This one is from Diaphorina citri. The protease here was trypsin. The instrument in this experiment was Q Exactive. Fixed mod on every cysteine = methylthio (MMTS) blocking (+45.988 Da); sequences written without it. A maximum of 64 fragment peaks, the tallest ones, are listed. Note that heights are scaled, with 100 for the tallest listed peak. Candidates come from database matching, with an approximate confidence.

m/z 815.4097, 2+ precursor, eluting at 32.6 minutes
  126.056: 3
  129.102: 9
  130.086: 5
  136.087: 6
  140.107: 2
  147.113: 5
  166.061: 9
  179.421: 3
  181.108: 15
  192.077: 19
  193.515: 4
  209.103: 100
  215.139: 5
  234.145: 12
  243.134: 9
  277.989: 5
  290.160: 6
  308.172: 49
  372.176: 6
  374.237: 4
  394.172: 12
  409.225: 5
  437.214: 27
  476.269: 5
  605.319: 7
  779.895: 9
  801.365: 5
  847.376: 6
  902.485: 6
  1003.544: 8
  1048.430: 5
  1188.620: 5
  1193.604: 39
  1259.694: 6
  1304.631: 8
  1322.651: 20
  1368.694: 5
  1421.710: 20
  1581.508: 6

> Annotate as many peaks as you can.
y_1 at 147.113; y_2 at 234.145; y_4 at 476.269; y_5 at 605.319; y_10 at 1193.604; y_11 at 1322.651; y_12 at 1421.710; y_13 2+ at 779.895; b_2 at 209.103; b_3 at 308.172; b_4 at 437.214; y_1-H2O at 129.102; y_1-NH3 at 130.086; y_11-H2O at 1304.631; b_3-H2O at 290.160; a_2 at 181.108

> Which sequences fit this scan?
#1 AHVEPTYNIEEISK: 99%
Likely also present: LEEAGGATSAQIELNK (2+), giving b_2 at 243.134; b_3 at 372.176; y_3 at 374.237; y_9 at 1003.544; y_12 at 1188.620